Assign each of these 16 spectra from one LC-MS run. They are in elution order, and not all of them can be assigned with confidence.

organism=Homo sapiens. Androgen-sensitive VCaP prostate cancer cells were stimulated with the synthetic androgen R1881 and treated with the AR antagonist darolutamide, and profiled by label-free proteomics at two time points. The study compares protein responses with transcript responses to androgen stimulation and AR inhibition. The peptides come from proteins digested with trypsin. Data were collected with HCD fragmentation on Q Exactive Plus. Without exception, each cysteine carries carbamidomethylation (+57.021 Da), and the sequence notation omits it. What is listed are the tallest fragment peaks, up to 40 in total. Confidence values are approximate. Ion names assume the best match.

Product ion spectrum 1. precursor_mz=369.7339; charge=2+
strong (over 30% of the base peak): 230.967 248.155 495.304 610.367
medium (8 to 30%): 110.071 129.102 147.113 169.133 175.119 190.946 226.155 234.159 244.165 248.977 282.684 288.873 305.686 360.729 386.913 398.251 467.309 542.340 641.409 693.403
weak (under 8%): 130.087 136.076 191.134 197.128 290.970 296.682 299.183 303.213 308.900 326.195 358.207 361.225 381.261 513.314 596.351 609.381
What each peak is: 129.102 (y1-H2O); 130.087 (y1-NH3); 147.113 (y1); 226.155 (y2-H2O); 244.165 (y2); 248.155 (b5^2); 296.682 (b6^2); 360.729 (p-H2O^2); 361.225 (p-NH3^2); 467.309 (a5); 495.304 (b5)
Match: RLPAGPK
Certainty: 65%
Other possibilities: nothing close

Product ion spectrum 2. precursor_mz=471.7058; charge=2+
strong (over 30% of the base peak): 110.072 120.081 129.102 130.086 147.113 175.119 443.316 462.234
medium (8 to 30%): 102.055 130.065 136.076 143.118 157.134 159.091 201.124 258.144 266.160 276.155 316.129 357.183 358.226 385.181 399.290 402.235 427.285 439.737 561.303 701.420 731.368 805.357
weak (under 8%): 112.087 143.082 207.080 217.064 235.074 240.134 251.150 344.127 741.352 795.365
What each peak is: 102.055 (Imm-E); 129.102 (y1-H2O); 130.086 (y1-NH3); 147.113 (y1); 159.091 (Imm-W); 207.080 (a2); 217.064 (b2-H2O); 235.074 (b2); 258.144 (y2-H2O); 276.155 (y2); 462.234 (y3); 561.303 (y4); 731.368 (y6-CH4SO); 795.365 (y6)
Match: M(+15.99)SM(+15.99)VWEK
Certainty: 99%
Other possibilities: nothing close

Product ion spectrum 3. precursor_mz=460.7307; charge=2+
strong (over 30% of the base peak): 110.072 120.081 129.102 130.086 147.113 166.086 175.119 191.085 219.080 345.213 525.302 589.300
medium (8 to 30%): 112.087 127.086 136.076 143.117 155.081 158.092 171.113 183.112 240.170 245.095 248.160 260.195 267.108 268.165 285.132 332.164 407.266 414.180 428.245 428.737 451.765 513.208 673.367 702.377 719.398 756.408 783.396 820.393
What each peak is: 129.102 (y1-H2O); 130.086 (y1-NH3); 147.113 (y1); 155.081 (b2-CH4SO); 191.085 (a2); 219.080 (b2); 248.160 (y2); 268.165 (b3-CH4SO); 332.164 (b3); 345.213 (y3); 525.302 (y5-CH4SO); 589.300 (y5)
Match: M(+15.99)ALPM(+15.99)PTK
Certainty: 99%
Other possibilities: nothing close

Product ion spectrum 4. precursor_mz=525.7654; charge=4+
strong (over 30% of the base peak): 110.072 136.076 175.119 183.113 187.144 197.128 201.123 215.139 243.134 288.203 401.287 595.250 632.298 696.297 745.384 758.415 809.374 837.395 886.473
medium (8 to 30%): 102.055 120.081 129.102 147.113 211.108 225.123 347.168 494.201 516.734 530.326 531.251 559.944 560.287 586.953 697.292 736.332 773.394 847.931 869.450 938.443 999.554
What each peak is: 102.055 (a1); 110.072 (Imm-H); 175.119 (y1); 201.123 (a2); 211.108 (b2-H2O); 215.139 (internal-EL-CO); 225.123 (internal-EL-H2O); 243.134 (internal-EL); 288.203 (y2); 401.287 (y3); 530.326 (y4); 586.953 (y15^3); 758.415 (y6); 869.450 (y7-NH3); 886.473 (y7); 999.554 (y8)
Match: EVLGSGM(+15.99)HHHLQNNELLR
Certainty: 90%
Other possibilities: nothing close

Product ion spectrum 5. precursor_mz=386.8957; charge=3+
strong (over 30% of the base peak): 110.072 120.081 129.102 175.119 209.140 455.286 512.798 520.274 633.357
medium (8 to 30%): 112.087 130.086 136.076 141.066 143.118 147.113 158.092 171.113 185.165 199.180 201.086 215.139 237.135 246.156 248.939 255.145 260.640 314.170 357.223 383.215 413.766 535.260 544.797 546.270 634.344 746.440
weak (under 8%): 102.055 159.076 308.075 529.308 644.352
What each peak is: 102.055 (Imm-E); 110.072 (Imm-H); 112.087 (Imm-R-NH3); 143.118 (a2); 158.092 (y1-NH3); 171.113 (b2); 175.119 (y1); 246.156 (y2); 260.640 (y4^2); 314.170 (internal-AEL); 383.215 (y3); 520.274 (y4); 633.357 (y5); 746.440 (y6)
Match: VAELILHHAR
Certainty: 99%
Other possibilities: nothing close

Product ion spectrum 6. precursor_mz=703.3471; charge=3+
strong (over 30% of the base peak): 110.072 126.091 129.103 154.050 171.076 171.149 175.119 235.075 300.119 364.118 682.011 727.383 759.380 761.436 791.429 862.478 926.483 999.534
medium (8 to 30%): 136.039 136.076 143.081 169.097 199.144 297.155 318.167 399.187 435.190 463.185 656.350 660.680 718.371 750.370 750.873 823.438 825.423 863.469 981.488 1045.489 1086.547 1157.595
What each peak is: 110.072 (Imm-H); 136.076 (Imm-Y); 171.076 (b2-CH4SO); 175.119 (y1); 235.075 (b2); 297.155 (internal-PAQ); 300.119 (b3-CH4SO); 364.118 (b3); 399.187 (b4-CH4SO); 435.190 (a4); 463.185 (b4); 682.011 (p-CH4SO^3); 750.370 (y13-H2O^2); 750.873 (y13-NH3^2); 759.380 (b7); 761.436 (y6-CH4SO); 791.429 (y14-CH4SO^2); 823.438 (y14^2); 825.423 (y6); 862.478 (y7-CH4SO); 926.483 (y7); 999.534 (y8-CH4SO); 1045.489 (b10)
Match: SM(+15.99)EVKPAQASHTNYLLM(+15.99)R
Certainty: 90%
Other possibilities: nothing close

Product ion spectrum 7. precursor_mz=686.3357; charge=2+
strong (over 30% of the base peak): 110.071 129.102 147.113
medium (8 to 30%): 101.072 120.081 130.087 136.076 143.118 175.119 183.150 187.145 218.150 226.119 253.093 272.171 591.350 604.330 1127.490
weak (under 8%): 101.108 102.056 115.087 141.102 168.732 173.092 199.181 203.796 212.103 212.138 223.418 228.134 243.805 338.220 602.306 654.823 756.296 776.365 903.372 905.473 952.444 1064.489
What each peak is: 101.072 (Imm-Q); 101.108 (a1); 102.056 (Imm-E); 120.081 (Imm-F); 129.102 (y1-H2O); 130.087 (y1-NH3); 147.113 (y1); 218.150 (y2); 338.220 (b3-H2O); 756.296 (y6); 903.372 (y7); 952.444 (y8-CH4SO); 1127.490 (y9-NH3)
Match: KVQIFEM(+15.99)M(+15.99)DAK
Certainty: 90%
Other possibilities: nothing close

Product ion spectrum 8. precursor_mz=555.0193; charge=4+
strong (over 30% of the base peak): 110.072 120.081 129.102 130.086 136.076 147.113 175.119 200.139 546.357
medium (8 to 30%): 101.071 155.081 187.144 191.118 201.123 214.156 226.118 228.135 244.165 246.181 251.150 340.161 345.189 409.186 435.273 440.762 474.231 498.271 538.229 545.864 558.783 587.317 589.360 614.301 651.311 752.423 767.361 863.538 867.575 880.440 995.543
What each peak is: 101.071 (Imm-Q); 110.072 (Imm-H); 120.081 (Imm-F); 175.119 (y1); 340.161 (internal-QPGG); 345.189 (y3-CH4SO); 409.186 (y3); 474.231 (y4-CH4SO); 538.229 (y4); 587.317 (y5-CH4SO); 614.301 (b10^2); 651.311 (y5)
Match: SKEHHFVFSQPGGQLESM(+15.99)R
Certainty: 90%
Other possibilities: nothing close

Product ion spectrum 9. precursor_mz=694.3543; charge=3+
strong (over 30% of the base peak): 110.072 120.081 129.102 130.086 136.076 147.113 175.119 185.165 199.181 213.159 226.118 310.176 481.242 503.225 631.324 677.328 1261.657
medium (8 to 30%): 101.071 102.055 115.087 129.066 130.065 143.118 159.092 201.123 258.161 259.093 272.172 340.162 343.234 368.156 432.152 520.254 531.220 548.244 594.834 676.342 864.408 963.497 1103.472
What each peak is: 102.055 (Imm-E); 110.072 (Imm-H); 129.102 (y1-H2O); 130.086 (y1-NH3); 136.076 (Imm-Y); 147.113 (y1); 185.165 (a2); 201.123 (y4-NH3^2); 213.159 (b2); 631.324 (y12^2); 1261.657 (y12)
Match: VLEEYSVPCAHAAHVTGLK
Certainty: 60%
Other possibilities: nothing close

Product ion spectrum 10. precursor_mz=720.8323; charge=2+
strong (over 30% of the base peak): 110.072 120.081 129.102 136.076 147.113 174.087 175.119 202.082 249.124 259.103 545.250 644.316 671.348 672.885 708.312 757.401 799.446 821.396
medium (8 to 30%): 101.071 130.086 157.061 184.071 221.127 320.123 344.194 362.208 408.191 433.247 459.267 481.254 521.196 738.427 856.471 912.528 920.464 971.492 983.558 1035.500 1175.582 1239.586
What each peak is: 110.072 (Imm-H); 120.081 (Imm-F); 129.102 (y1-H2O); 130.086 (y1-NH3); 136.076 (Imm-Y); 147.113 (y1); 174.087 (a2); 184.071 (b2-H2O); 202.082 (b2); 259.103 (b3); 320.123 (internal-GFD); 344.194 (y3-CH4SO); 408.191 (y3); 481.254 (y4-CH4SO); 521.196 (b5); 545.250 (y4); 644.316 (y5-CH4SO); 708.312 (y5); 757.401 (y6-CH4SO); 821.396 (y6); 856.471 (y7-CH4SO); 920.464 (y7); 971.492 (y8-CH4SO); 1035.500 (y8); 1175.582 (y10-CH4SO); 1239.586 (y10)
Match: NSGFDVLYHNM(+15.99)K
Certainty: 99%
Other possibilities: nothing close

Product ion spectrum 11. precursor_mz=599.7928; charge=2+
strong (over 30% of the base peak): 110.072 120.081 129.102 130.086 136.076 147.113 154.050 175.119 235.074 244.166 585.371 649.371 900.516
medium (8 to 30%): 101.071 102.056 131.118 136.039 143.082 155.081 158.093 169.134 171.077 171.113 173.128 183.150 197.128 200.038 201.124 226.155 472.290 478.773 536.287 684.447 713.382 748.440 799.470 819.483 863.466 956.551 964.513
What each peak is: 158.093 (y1-NH3); 171.077 (b2-CH4SO); 175.119 (y1); 235.074 (b2); 472.290 (y4-CH4SO); 536.287 (y4); 585.371 (y5-CH4SO); 649.371 (y5); 748.440 (y6); 799.470 (y7-CH4SO); 863.466 (y7); 900.516 (y8-CH4SO); 964.513 (y8)
Match: SM(+15.99)TDVLTM(+15.99)LR
Certainty: 99%
Other possibilities: nothing close

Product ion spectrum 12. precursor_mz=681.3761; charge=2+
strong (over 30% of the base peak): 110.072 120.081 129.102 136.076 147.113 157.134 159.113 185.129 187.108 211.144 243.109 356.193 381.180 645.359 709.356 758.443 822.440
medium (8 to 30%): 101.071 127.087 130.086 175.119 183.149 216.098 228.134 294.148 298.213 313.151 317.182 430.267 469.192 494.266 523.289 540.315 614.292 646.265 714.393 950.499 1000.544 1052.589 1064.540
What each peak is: 101.071 (Imm-Q); 129.102 (y1-H2O); 130.086 (y1-NH3); 147.113 (y1); 157.134 (a2); 185.129 (b2); 294.148 (y2); 298.213 (b3); 317.182 (y3-CH4SO); 356.193 (internal-LNQ); 381.180 (y3); 430.267 (y4-CH4SO); 494.266 (y4); 523.289 (b5-NH3); 540.315 (b5); 645.359 (y6-CH4SO); 709.356 (y6); 758.443 (y7-CH4SO); 822.440 (y7); 950.499 (y8); 1000.544 (y9-CH4SO); 1064.540 (y9)
Match: LALNQISQISM(+15.99)K
Certainty: 99%
Other possibilities: nothing close

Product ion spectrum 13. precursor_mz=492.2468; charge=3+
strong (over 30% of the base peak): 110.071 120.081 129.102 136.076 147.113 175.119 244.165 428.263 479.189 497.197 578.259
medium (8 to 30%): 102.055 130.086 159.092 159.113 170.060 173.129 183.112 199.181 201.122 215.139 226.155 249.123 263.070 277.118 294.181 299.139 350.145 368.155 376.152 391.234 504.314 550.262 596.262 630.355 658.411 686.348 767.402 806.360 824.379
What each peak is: 102.055 (a1); 110.071 (Imm-H); 120.081 (Imm-F); 129.102 (y1-H2O); 130.086 (y1-NH3); 147.113 (y1); 226.155 (y2-H2O); 244.165 (y2); 263.070 (internal-DM(+15.99)); 350.145 (b3-H2O); 368.155 (b3); 376.152 (internal-LDM(+15.99)); 391.234 (y3); 479.189 (b4-H2O); 497.197 (b4); 504.314 (y4); 578.259 (b5-H2O); 596.262 (b5); 806.360 (b7-H2O); 824.379 (b7)
Match: ETHEVLDM(+15.99)LFPK
Certainty: 99%
Other possibilities: nothing close

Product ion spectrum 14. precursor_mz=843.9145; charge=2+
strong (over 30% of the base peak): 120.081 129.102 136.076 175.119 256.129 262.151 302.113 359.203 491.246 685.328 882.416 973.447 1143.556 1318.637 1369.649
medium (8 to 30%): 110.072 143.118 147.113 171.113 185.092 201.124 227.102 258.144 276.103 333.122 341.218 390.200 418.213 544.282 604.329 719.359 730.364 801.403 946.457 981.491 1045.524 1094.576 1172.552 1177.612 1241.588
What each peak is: 120.081 (Imm-F); 143.118 (a2); 171.113 (b2); 175.119 (y1); 262.151 (y2); 359.203 (y3); 544.282 (b5); 685.328 (y13^2); 730.364 (y6); 801.403 (y7); 973.447 (y9); 1143.556 (b11); 1369.649 (y13)
Match: AVFPEGLGDAWGQPSR
Certainty: 99%
Other possibilities: nothing close

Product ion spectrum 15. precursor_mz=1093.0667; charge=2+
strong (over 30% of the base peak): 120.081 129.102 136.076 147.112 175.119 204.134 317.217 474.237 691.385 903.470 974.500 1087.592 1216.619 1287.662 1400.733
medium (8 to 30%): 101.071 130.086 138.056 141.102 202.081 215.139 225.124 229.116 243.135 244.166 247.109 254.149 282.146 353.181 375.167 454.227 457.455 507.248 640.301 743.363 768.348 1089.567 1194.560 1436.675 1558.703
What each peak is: 101.071 (Imm-Q); 120.081 (Imm-F); 175.119 (y1); 202.081 (internal-SN); 215.139 (internal-EI-CO); 225.124 (internal-EI-H2O); 229.116 (b2); 243.135 (internal-EI); 640.301 (b6-NH3); 691.385 (y6); 768.348 (b7-NH3); 903.470 (y8); 974.500 (y9); 1087.592 (y10); 1216.619 (y11); 1287.662 (y12); 1400.733 (y13)
Match: IDLSNNQIAEIAPDAFQGLR
Certainty: 90%
Other possibilities: nothing close

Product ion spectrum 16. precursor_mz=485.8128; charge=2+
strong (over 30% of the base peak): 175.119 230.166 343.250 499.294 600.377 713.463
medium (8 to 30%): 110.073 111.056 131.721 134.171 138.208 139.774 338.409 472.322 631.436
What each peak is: 175.119 (y1); 343.250 (a3); 472.322 (y4); 499.294 (b4); 600.377 (y5)
Match: KKNQALLR
Certainty: 80%
Other possibilities: nothing close